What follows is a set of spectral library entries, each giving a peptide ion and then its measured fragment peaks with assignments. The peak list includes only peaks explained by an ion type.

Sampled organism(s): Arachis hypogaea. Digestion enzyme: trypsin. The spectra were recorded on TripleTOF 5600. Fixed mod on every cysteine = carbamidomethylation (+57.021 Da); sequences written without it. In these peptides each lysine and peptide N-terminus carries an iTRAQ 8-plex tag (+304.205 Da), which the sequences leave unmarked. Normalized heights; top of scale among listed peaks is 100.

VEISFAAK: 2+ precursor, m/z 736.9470
404.275 [12] (b1), 451.325 [12] (y1), 505.338 [6] (a2), 522.352 [8] (y2), 533.315 [22] (b2)
646.411 [8] (b3), 715.423 [4] (b4-H2O), 733.441 [4] (b4), 827.502 [5] (y5), 880.506 [4] (b5)
951.533 [6] (b6), 1069.614 [9] (y7), 1472.887 [100] (parent)
Confidence in the match: confident

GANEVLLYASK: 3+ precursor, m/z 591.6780
136.076 [80] (imm. Y), 235.108 [5] (YA internal), 305.209 [20] (tag ion), 362.234 [17] (b1), 405.270 [7] (a2)
433.268 [30] (b2), 451.314 [43] (y1), 520.328 [5] (y2-H2O), 538.347 [52] (y2), 547.315 [42] (b3)
609.378 [28] (y3), 648.359 [30] (a4), 676.358 [13] (b4), 747.431 [15] (a5), 757.404 [5] (b5-H2O)
772.435 [32] (y4), 775.422 [100] (b5), 885.523 [9] (y5), 888.502 [86] (b6), 1001.612 [9] (b7)
Confidence in the match: confident

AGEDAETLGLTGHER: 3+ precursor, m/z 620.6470
110.072 [13] (imm. H), 175.121 [21] (y1), 201.089 [5] (AE internal), 267.109 [6] (HE internal), 296.136 [6] (TGH internal)
302.098 [7] (GED internal), 304.167 [7] (y2), 305.212 [11] (tag ion), 376.249 [42] (b1), 424.197 [11] (y3-NH3)
425.177 [6] (TGHE internal), 433.270 [12] (b2), 498.237 [13] (y4), 562.314 [14] (b3), 599.290 [45] (y5)
677.339 [89] (b4), 712.375 [9] (y6), 748.381 [23] (b5), 752.365 [9] (y7-NH3), 769.394 [100] (y7)
877.415 [39] (b6), 882.471 [17] (y8), 960.465 [8] (b7-H2O), 978.474 [11] (b7), 983.541 [13] (y9)
1112.551 [6] (y10), 1148.560 [6] (b9)
Confidence in the match: confident